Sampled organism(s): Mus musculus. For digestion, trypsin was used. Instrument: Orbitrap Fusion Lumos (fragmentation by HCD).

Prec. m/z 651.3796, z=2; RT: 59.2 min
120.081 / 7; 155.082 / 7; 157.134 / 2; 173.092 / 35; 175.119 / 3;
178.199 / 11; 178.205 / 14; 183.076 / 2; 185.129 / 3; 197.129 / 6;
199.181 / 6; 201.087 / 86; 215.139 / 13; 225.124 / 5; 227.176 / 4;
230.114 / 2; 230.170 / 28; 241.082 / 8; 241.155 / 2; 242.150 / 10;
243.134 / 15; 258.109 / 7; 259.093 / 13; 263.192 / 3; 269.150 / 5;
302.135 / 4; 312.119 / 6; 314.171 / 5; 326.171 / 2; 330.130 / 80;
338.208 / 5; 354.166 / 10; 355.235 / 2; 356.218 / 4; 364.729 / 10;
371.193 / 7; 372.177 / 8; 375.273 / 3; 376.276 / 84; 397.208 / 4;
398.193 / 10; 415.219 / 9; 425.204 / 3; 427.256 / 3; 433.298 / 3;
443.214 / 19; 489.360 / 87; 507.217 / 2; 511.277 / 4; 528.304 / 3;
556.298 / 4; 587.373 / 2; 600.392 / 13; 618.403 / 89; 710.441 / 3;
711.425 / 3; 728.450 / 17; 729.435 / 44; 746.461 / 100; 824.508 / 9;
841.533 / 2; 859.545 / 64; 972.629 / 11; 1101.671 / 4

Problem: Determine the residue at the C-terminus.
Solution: It is lysine (K).

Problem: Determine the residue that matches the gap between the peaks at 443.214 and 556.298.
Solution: It works out to 113.084, which fits leucine or isoleucine (L/I) (residue mass 113.084).

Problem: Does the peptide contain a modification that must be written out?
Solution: Yes, the peptide carries a TMT 6/10/11-plex tag on K9.

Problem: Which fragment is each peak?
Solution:
  376.276 y1
  489.360 y2
  618.403 y3
  746.461 y4
  859.545 y5
  972.629 y6
  1101.671 y7
  201.087 b2
  330.130 b3
  443.214 b4
  556.298 b5
  600.392 y3-H2O
  728.450 y4-H2O
  729.435 y4-NH3
  364.729 y4-H2O(2+)
  841.533 y5-H2O
  183.076 b2-H2O
  312.119 b3-H2O
  425.204 b4-H2O
  173.092 a2
  302.135 a3
  415.219 a4
  528.304 a5
  199.181 internal-LL-CO
  215.139 internal-EL-CO
  225.124 internal-EL-H2O
  227.176 internal-LL
  230.114 internal-QE-CO
  241.082 internal-EE-H2O
  242.150 internal-LQ
  243.134 internal-EL
  258.109 internal-QE
  259.093 internal-EE
  338.208 internal-ELL-H2O
  354.166 internal-EEL-H2O
  355.235 internal-LLQ
  356.218 internal-ELL
  371.193 internal-LQE
  372.177 internal-EEL
  230.170 intact tag

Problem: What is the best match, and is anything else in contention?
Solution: AEELLQELK[TMT6plex] - 99%

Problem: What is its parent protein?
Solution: Liprin-beta-2 (Ppfibp2, O35711), residues 205 to 213.

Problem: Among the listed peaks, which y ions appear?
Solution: y1, y2, y3, y4, y5, y6 and y7.